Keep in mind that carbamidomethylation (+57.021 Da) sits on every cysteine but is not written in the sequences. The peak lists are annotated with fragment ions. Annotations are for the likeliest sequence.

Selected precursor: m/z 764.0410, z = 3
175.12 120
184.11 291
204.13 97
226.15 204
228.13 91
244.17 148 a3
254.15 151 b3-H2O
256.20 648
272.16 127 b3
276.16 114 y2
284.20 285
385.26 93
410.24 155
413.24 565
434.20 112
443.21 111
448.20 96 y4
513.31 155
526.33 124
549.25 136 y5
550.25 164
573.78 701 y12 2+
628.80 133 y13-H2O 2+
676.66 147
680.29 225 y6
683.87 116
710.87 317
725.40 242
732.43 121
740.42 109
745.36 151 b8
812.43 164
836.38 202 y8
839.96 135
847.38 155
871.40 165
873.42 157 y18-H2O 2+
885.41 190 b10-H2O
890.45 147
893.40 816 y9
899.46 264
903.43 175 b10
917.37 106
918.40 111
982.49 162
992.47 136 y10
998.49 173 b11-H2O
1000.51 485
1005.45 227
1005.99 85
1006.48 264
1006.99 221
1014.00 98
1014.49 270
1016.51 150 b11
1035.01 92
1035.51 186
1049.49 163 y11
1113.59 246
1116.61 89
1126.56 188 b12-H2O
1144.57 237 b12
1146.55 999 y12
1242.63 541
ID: LGTPSAAM[+15.9949]TGIQPGVGGVMTGDEK, probability 99%
Chemical formula: C95H160N26O35S2; Precursor mass error: +1.3 ppm; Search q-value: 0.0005

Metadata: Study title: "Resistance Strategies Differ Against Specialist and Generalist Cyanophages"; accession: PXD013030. Recorded for this sample: organism: Synechococcus; treatment: cyanophage infection. Proteolysis was carried out with trypsin. Spectra from Q Exactive, fragmentation method HCD.